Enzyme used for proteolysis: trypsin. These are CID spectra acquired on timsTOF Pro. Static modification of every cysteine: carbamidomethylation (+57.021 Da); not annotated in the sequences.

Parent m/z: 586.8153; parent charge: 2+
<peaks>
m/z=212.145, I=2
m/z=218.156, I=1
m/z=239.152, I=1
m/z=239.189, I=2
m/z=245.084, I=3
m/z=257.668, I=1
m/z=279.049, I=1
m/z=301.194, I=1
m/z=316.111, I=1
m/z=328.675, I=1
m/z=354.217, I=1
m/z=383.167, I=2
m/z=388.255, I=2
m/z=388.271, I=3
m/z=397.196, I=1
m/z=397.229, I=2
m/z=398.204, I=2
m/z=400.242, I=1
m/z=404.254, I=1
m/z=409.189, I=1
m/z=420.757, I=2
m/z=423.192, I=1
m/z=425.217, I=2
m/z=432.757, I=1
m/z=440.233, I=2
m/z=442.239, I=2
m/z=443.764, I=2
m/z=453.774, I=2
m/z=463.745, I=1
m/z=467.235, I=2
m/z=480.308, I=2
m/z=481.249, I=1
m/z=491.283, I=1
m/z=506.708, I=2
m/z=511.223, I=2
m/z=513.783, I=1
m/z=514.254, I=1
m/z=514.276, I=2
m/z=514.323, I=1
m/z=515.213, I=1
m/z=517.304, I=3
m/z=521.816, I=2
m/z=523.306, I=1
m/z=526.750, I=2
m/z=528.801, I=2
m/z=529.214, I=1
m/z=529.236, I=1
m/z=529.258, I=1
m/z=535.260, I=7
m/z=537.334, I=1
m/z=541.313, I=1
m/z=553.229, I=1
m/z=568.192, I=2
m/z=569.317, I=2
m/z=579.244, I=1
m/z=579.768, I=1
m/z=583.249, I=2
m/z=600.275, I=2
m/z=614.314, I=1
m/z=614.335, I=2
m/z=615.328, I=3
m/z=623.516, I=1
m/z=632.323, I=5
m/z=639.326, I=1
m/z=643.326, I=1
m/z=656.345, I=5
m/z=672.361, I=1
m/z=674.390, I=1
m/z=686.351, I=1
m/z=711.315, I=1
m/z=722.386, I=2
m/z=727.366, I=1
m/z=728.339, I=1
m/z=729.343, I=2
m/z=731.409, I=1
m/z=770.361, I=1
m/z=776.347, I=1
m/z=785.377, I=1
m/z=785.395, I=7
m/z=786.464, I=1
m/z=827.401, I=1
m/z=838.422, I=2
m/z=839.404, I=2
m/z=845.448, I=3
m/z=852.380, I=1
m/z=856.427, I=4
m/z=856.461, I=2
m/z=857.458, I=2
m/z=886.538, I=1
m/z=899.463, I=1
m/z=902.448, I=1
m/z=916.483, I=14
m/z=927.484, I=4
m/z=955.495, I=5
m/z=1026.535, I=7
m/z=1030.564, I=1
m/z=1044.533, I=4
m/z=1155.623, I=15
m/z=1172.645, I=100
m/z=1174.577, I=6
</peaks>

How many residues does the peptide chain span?
Residue count: 11.

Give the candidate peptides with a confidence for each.
1. KQANVDEAVAK (0.99)

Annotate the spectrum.
m/z 1172.65: precursor
m/z 916.48: y9
m/z 1026.54: b10
m/z 656.35: b6
m/z 632.32: y6
m/z 955.50: b9
m/z 856.43: b8
m/z 1044.53: y10
m/z 517.30: y5
m/z 845.45: y8
m/z 388.26: y4
m/z 442.24: b4
m/z 425.22: b4-NH3
m/z 838.42: b8-H2O
m/z 839.40: b8-NH3
m/z 239.15: b2-H2O
m/z 523.31: b5-H2O
m/z 785.38: b7
m/z 218.16: y2
m/z 541.31: b5
m/z 899.46: y9-NH3
m/z 328.68: b6++
m/z 639.33: b6-NH3
m/z 731.41: y7
m/z 514.25: y10-NH3++
m/z 614.31: y6-H2O

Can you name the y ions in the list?
y2, y4, y5, y6, y7, y8, y9 and y10.

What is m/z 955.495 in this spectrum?
The peak at m/z 955.495 belongs to b9, i.e. the first 9 residues (KQANVDEAV), charge 1+.

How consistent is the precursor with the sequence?
Calculation gives m/z 586.8171, hence an error of -3.1 ppm.

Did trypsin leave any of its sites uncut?
Number missed: 1, directly after K1.